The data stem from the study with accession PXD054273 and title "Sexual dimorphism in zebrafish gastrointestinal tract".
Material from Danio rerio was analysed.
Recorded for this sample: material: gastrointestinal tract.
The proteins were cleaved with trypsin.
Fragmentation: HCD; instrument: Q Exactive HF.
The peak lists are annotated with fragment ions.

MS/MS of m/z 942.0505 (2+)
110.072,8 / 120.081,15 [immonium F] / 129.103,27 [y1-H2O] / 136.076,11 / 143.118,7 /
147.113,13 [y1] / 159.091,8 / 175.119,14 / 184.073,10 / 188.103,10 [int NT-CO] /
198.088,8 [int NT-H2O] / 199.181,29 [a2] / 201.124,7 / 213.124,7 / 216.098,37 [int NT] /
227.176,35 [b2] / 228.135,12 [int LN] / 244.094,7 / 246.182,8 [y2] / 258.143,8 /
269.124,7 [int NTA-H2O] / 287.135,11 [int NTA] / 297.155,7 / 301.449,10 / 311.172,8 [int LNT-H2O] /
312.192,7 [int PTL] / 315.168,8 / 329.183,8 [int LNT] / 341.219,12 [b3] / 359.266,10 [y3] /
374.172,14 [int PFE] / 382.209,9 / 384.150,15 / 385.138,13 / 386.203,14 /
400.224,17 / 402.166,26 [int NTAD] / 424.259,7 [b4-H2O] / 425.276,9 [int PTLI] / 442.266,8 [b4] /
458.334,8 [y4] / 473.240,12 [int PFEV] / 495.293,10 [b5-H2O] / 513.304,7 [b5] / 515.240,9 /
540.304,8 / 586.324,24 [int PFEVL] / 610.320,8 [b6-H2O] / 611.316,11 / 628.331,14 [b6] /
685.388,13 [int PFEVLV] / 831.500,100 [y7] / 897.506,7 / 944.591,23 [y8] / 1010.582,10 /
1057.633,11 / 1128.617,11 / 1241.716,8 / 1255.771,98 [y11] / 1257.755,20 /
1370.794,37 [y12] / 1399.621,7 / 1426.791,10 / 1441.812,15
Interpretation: LLNTADPTLIPFEVLVK
Confidence in the match: 99%
Formula: C89H147N19O25
Calculated monoisotopic mass: 1882.0816 Da
Mass error: +2.6 ppm
Explained intensity: 69%
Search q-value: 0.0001
Source protein: IgGFc-binding protein (si:dkey-65b12.6, A0A8M6YYG1)
Species: Danio rerio
Measured neutral mass: 1882.086 Da